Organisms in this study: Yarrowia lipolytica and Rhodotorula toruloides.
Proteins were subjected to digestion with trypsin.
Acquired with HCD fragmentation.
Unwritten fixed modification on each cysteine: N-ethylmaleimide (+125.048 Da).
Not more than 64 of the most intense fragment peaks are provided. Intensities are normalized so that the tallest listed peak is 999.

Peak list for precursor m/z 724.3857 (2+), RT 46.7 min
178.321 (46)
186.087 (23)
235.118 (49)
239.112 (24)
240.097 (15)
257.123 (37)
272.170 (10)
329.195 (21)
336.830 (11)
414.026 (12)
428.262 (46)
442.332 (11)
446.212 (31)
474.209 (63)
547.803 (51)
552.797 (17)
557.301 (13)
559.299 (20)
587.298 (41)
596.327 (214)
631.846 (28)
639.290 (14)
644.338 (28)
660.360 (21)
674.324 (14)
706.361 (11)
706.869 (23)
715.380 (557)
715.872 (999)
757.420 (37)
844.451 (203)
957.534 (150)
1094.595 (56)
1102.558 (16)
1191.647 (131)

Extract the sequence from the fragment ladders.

Precursor neutral mass is 1446.757 Da (m/z 724.3857, charge state 2+).

Reading from the C-terminal end, the y series starts at water plus a proton (19.018):
y2 272.170: +253.152 = a mass that would fit P + R
y3 329.195: +57.025 = G
y4 428.262: +99.067 = V
y5 557.301: +129.039 = E
y6 644.338: +87.037 = S
y7 757.420: +113.082 = L/I
y8 844.451: +87.031 = S
y9 957.534: +113.083 = L/I
y10 1094.595: +137.061 = H
y11 1191.647: +97.052 = P
Spacing between the final y ion and MH+: 256.12 = possibly Q + Q

b-ion series, N-terminus onward, starting at 1.007 (a proton):
b2 186.087: +185.080 = a mass that would fit A + N, or G + Q
b3 257.123: +71.036 = A

The steps fix [185.080 Da]APHLSLSEVG[253.152 Da], where a mass stands for residues that they leave open. Read L as L or I.

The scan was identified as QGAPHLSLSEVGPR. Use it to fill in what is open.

- QG: calculated 185.080, observed 185.080
- PR: calculated 253.154, observed 253.152
Peptide mass: 1446.758 Da (calculated).

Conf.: 99%
What each peak is: b2 at 186.087, int(PH) at 235.118, b3-H2O at 239.112, b3-NH3 at 240.097, b3 at 257.123, y2 at 272.170, y3 at 329.195, y4 at 428.262, b5-NH3 at 474.209, y10++ at 547.803, y5 at 557.301, b6-NH3 at 587.298, y11++ at 596.327, y12++ at 631.846, y6 at 644.338, y13++ at 660.360, b7-NH3 at 674.324, precursor-H2O++ at 715.380, precursor-NH3++ at 715.872, y7 at 757.420, y8 at 844.451, y9 at 957.534, y10 at 1094.595, b11-NH3 at 1102.558, y11 at 1191.647